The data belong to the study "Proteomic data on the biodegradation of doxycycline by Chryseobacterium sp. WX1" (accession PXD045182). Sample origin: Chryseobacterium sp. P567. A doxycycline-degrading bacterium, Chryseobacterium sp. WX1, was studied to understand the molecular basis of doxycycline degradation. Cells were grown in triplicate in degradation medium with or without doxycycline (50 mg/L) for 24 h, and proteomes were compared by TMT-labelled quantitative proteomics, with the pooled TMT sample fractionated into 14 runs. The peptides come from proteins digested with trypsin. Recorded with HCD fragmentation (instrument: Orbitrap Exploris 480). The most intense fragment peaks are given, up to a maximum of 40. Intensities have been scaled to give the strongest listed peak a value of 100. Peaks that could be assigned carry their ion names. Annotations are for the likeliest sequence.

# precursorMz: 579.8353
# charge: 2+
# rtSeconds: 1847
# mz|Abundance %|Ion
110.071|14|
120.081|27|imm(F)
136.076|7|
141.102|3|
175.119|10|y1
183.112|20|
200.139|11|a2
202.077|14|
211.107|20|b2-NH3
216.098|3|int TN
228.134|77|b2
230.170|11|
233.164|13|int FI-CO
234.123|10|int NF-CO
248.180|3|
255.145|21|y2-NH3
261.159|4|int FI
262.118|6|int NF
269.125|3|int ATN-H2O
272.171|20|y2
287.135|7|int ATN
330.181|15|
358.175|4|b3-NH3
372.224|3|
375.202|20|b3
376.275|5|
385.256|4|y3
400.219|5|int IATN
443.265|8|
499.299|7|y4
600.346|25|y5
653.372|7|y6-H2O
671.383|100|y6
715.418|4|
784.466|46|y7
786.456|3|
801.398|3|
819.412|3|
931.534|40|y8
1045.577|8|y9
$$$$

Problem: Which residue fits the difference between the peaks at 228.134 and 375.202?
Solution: Difference 147.068, in line with phenylalanine (F) (residue mass 147.068).

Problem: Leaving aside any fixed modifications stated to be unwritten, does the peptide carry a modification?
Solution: No, nothing to report.

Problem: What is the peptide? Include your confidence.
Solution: LNFIATNIPR
Certainty: confident, 99%

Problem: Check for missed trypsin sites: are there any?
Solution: No, none.

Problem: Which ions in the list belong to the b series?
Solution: b2 and b3.

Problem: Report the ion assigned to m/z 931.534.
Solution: The ion at m/z 931.534 is y8, corresponding to the last 8 residues (FIATNIPR), charge 1+.